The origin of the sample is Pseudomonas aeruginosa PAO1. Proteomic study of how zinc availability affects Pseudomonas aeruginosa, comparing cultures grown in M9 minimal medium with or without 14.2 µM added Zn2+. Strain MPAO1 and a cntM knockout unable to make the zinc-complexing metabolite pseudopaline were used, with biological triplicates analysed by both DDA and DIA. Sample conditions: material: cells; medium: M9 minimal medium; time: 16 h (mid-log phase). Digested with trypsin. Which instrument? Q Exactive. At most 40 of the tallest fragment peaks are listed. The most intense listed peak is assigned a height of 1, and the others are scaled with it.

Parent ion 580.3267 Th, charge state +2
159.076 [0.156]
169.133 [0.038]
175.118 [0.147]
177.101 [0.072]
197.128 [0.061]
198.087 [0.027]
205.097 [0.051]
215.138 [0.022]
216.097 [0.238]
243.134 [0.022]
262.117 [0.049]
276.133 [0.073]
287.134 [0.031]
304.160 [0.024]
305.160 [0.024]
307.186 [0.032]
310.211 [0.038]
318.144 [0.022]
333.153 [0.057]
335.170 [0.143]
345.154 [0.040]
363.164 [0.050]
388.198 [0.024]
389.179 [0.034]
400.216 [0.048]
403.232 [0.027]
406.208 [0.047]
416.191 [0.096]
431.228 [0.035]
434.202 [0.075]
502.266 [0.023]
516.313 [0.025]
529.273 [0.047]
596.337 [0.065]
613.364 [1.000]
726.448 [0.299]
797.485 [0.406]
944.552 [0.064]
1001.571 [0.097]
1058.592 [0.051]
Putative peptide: TGGFALPVLER
How sure: 99%
Modified residues: none
Calculated monoisotopic mass: 1158.6397 Da
Share of listed intensity explained: 95%
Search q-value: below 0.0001
Measured neutral mass: 1158.639 Da
Ion assignments: {"159.076": "b2", "169.133": "int PV-28", "175.118": "y1", "177.101": "int GF-28", "197.128": "int PV", "198.087": "b3-18", "205.097": "int GF", "215.138": "int LE-28", "216.097": "b3", "243.134": "int LE", "262.117": "int GGF", "276.133": "int GFA", "287.134": "y2-17", "304.160": "y2", "307.186": "y5^2+", "310.211": "int LPV", "333.153": "int GGFA", "335.170": "a4", "345.154": "b4-18", "363.164": "b4", "400.216": "y3-17", "406.208": "a5", "416.191": "b5-18", "434.202": "b5", "516.313": "y4", "529.273": "b6-18", "596.337": "y5-17", "613.364": "y5", "726.448": "y6", "797.485": "y7", "944.552": "y8", "1001.571": "y9", "1058.592": "y10"}